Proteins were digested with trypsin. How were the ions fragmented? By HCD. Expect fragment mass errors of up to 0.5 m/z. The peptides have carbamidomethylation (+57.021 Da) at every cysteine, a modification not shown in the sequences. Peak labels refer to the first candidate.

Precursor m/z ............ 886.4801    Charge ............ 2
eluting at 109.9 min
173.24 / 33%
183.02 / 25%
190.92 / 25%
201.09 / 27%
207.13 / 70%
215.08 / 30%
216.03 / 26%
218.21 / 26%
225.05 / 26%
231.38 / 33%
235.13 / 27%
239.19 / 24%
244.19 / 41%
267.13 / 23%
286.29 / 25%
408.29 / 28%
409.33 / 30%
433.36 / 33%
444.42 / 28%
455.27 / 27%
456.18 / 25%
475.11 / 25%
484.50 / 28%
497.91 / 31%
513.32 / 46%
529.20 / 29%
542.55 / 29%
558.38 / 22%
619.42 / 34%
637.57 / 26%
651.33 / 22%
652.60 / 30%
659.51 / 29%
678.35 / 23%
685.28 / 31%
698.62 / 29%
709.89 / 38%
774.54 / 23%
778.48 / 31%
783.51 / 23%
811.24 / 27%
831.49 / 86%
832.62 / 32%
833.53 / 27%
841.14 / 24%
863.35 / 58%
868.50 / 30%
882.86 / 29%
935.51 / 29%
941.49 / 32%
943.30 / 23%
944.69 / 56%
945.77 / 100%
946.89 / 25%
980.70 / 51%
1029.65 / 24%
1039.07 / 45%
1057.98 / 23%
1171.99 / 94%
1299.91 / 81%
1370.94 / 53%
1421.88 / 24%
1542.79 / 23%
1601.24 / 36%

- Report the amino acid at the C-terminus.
  Lysine, written K.

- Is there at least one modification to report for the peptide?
  No modifications to list.

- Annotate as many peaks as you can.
  1171.99 (y11); 831.49 (y8); 1299.91 (y12); 944.69 (y9); 1370.94 (y13); 980.70 (b11-H2O); 244.19 (b3); 433.36 (y4); 173.24 (b2); 832.62 (y8 M+1); 941.49 (b10); 659.51 (y6); 455.27 (b6-H2O); 218.21 (y2); 774.54 (y7)

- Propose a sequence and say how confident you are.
  TAAGTAQNLLGDILSQAK
Reliability: very high, 99%
Competing matches: -

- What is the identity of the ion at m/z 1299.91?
  The peak at m/z 1299.91 is the ion y12, which here means the last 12 residues (QNLLGDILSQAK), charge 1+.

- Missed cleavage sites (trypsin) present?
  The peptide contains none.